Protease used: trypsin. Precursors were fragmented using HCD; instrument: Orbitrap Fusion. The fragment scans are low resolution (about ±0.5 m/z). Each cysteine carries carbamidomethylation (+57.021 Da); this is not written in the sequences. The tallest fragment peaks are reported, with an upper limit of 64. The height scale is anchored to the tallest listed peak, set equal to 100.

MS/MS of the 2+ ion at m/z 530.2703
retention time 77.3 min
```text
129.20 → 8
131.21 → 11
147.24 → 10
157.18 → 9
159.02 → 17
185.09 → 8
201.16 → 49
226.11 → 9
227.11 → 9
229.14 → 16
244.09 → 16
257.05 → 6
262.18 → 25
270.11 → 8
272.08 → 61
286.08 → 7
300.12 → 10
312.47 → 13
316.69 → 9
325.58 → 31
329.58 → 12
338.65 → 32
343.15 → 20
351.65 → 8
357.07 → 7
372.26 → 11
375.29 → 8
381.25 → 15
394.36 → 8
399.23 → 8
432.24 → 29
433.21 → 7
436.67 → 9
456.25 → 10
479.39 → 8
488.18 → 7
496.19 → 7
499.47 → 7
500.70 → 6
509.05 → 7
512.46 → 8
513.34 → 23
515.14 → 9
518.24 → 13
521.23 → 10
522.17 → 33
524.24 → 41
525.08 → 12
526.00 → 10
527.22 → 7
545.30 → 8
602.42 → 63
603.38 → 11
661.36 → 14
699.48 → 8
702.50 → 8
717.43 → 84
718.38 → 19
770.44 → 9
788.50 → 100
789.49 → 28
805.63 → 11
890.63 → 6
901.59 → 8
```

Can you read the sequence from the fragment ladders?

Precursor m/z 530.2703, charge 2+, neutral mass 1058.526 Da.

y ions, from the C-terminus, starting at water plus a proton (19.018):
y1 147.24: +128.22 = K/Q
y2 262.18: +114.94 = D
y3 375.29: +113.11 = L/I
y4 432.24: +56.95 = G
y5 545.30: +113.06 = L/I
y6 602.42: +57.12 = G
y7 717.43: +115.01 = D
y8 788.50: +71.07 = A
y9 901.59: +113.09 = L/I
What is left from the last y ion to MH+: 157.94 = possibly A + S, or G + T

Series: b; read from: N-terminus; start: a proton (1.007):
b? 159.02: +158.01 = possibly A + S, or G + T
b? 272.08: +113.06 = L/I
b? 343.15: +71.07 = A
b? 515.14: +171.99 = possibly A + T, or D + G

That gives <gap 158.01>LADGLGLD(K/Q); these steps do not settle the rest. L = Leu or Ile.

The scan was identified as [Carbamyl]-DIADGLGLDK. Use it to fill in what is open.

158.01: [Carbamyl]-D, 158.033 by calculation
Peptide mass: 1058.524 Da (calculated).

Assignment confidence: very likely
Peak assignments: 129.20 (y1-H2O) | 147.24 (y1) | 159.02 (b1) | 244.09 (a2 or y2-H2O) | 262.18 (y2) | 272.08 (b2) | 343.15 (b3) | 375.29 (y3) | 432.24 (y4) | 433.21 (y4 iso1) | 515.14 (b5) | 521.23 (prec-H2O^2) | 522.17 (prec-NH3^2) | 545.30 (y5) | 602.42 (y6) | 603.38 (y6 iso1) | 717.43 (y7) | 718.38 (y7 iso1) | 770.44 (y8-H2O or a8) | 788.50 (y8) | 789.49 (y8 iso1) | 901.59 (y9)